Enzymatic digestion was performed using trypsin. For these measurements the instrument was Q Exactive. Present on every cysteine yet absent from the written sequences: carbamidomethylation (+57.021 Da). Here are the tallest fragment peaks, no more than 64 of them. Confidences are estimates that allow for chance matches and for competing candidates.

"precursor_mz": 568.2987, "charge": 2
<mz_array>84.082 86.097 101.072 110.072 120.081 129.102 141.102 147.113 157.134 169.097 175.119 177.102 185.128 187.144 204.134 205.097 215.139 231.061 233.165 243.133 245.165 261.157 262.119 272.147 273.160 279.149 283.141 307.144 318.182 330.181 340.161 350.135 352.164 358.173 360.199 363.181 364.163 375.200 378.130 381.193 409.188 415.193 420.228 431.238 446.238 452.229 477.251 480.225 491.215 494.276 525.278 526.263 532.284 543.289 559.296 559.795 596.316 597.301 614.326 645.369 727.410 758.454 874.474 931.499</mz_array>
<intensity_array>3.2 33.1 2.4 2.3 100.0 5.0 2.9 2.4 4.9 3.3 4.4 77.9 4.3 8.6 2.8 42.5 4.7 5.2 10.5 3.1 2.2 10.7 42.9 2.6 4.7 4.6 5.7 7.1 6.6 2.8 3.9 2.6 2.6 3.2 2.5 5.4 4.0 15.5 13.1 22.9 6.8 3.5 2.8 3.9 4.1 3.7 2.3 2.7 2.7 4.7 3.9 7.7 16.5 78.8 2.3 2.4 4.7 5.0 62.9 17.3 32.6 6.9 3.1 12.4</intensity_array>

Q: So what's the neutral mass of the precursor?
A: Result 1134.583 Da; calc: (m/z − 1.00728) × 2.

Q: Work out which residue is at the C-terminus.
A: Lysine, symbol K.

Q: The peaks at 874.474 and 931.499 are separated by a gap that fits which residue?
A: With a residue mass of 57.021, glycine (G) matches the gap of 57.025.

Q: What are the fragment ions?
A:
mz,ion
147.113,y1
204.134,y2
261.157,y3
375.200,y4
446.238,y5
543.289,y6
272.147,y6^2
614.326,y7
727.410,y8
874.474,y9
931.499,y10
205.097,b2
262.119,b3
409.188,b4
129.102,y1-H2O
358.173,y4-NH3
526.263,y6-NH3
597.301,y7-NH3
177.102,a2
381.193,a4
559.296,prec-H2O^2
141.102,internal AP-CO
157.134,internal IA-CO
169.097,internal AP
185.128,internal IA
283.141,internal PAN
318.182,internal GFI
340.161,internal PANG
352.164,internal FGF
84.082,imm(K-NH3)
86.097,imm(L/I)
120.081,imm(F)
559.795,prec-H2O^2+i

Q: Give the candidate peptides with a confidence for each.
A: GFGFIAPANGGK
Confidence: very strong
Other candidates: n/a

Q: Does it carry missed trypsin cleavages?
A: Missed sites: 0.

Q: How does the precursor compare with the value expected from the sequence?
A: By calculation the m/z is 568.2984, which means an error of +0.6 ppm.